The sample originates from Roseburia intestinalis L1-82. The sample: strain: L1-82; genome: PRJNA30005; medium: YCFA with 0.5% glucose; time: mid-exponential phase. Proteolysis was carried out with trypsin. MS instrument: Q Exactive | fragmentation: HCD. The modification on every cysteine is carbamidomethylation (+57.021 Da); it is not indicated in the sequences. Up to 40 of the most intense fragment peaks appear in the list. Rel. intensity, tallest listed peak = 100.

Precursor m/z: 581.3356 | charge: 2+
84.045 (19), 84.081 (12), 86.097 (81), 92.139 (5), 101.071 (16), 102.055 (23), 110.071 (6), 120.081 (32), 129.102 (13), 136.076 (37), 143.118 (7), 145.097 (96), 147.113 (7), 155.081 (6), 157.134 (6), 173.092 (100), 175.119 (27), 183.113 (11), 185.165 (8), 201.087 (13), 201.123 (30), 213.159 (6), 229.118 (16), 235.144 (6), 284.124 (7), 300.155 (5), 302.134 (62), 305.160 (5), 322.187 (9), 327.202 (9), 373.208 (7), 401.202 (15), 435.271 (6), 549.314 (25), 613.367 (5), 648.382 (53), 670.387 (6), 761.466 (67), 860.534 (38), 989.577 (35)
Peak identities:
E-H2O immonium: 84.045
L/I immonium: 86.097
E immonium: 102.055
F immonium: 120.081
a2: 145.097
b2-H2O: 155.081
b2: 173.092
y1: 175.119
int VI-CO: 185.165
int AE: 201.087
int EV-CO: 201.123
int VI: 213.159
int EV: 229.118
b3-H2O: 284.124
int AEV: 300.155
b3: 302.134
y2-NH3: 305.160
y2: 322.187
int IVN: 327.202
a4: 373.208
b4: 401.202
y3: 435.271
y4: 549.314
y5: 648.382
y6: 761.466
y7: 860.534
y8: 989.577
Proposed peptides:
- TAEVIVNLFR, firm
Error: +1.1 ppm
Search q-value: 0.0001
From protein: Carbohydrate diacid regulator (cdaR_1, C7G5A5)
Neutral mass: 1160.657 Da